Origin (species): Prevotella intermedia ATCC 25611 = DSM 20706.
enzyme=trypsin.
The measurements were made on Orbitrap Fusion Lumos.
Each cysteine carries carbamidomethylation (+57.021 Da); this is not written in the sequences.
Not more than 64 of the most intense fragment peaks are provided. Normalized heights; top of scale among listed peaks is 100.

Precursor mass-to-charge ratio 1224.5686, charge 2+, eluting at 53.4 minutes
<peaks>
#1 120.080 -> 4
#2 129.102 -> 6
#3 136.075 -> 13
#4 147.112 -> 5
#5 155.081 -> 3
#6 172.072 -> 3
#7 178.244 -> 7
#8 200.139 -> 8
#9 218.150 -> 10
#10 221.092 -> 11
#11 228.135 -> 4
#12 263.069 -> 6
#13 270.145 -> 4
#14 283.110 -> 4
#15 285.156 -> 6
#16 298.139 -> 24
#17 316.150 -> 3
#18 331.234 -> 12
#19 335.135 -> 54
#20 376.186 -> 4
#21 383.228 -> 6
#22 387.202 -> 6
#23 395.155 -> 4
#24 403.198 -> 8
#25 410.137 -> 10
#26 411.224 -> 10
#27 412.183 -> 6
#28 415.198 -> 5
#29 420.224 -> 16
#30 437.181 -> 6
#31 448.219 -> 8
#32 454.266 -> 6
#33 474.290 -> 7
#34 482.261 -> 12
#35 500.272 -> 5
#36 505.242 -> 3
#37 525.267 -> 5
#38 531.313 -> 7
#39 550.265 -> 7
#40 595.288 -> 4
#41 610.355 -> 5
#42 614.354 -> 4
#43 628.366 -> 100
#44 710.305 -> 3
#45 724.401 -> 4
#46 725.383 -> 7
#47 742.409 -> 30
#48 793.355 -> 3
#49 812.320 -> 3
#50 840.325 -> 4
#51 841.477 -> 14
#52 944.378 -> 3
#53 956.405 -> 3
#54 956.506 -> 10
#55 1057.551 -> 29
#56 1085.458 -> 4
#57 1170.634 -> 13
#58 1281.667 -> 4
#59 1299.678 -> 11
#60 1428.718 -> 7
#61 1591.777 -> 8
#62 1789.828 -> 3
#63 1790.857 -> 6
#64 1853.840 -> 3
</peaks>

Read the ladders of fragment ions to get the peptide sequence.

The 2+ precursor ion, m/z 1224.5686, has neutral mass 2447.123 Da.

The y series goes from the C-terminus, and its starting value is water plus a proton (19.018):
y1 147.112: +128.094 = K
y2 218.150: +71.038 = A
y3 331.234: +113.084 = L/I
y4 474.290: +143.056 = E(+14.02)
y5 531.313: +57.023 = G
y6 628.366: +97.053 = P
y7 742.409: +114.043 = N
y8 841.477: +99.068 = V
y9 956.506: +115.029 = D
y10 1057.551: +101.045 = T
y11 1170.634: +113.083 = L/I
y12 1299.678: +129.044 = E
y13 1428.718: +129.040 = E
y14 1591.777: +163.059 = Y
y16 1853.840: +262.063 = a gap that may be D + M(+15.99), or M + M (this step gives no order)
Subtracting the last y ion from MH+: 594.29 = unidentified residues

b ions: N-terminus first, starting mass one proton (1.007):
b2 221.092: +220.085 = a gap that may be G + Y (this step gives no order)
b3 335.135: +114.043 = N
b4 448.219: +113.084 = L/I
b5 595.288: +147.069 = F

These singly charged ions give only part of the sequence: (220.085 Da)NLF(262.063 Da)YEELTDVNPGE(me)LAK. Leu and Ile weigh the same, so both are written L.

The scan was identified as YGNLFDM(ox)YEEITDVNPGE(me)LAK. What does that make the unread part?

220.085 Da is YG, whose residues add up to 220.085.
262.063 Da is DM(ox), whose residues add up to 262.062.
Peptide mass: 2447.120 Da (calculated).

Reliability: good
Peaks accounted for: F immonium 120.080, y1-H2O 129.102, Y immonium 136.075, y1 147.112, internal PG 155.081, internal GN 172.072, y2-H2O 200.139, y2 218.150, b2 221.092, internal NL 228.135, internal DM(ox) 263.069, internal GNL 285.156, internal PGE(me) 298.139, internal TDV 316.150, y3 331.234, b3 335.135, internal LFD 376.186, internal FDM(ox) 410.137, internal PGE(me)L 411.224, internal NPGE(me) 412.183, a4 420.224, b4 448.219, y4 474.290, internal PGE(me)LA 482.261, y5 531.313, b5 595.288, y6-H2O 610.355, y6 628.366, y7-H2O 724.401, y7-NH3 725.383, y7 742.409, b7-CH4SO 793.355, b7-NH3 840.325, y8 841.477, y9 956.506, y10 1057.551, b9-CH4SO 1085.458, y11 1170.634, y12-H2O 1281.667, y12 1299.678, y13 1428.718, y14 1591.777, y16 1853.840